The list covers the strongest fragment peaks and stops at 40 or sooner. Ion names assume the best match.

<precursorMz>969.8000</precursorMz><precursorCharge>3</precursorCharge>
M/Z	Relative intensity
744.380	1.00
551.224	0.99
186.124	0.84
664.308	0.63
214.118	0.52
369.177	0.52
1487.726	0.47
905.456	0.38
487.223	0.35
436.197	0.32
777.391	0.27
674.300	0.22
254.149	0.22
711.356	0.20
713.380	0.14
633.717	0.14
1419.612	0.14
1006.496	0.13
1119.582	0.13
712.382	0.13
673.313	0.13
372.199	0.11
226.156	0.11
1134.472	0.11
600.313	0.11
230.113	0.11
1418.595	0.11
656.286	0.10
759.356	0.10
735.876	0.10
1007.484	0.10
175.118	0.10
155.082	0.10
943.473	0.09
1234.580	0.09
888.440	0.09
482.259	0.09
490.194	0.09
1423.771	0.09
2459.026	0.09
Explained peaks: 175.118 y1 | 551.224 y4 | 664.308 y5 | 777.391 y6 | 487.223 y4-64 | 600.313 y5-64 | 490.194 internal LNDM(+15.99)
First choice: QGSSGGEVTVEMNAAPGTDLTKLLNDM(+15.99)R
Match confidence: 60%

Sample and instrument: This sample is of Homo sapiens origin. MS/MS fragmentation: HCD.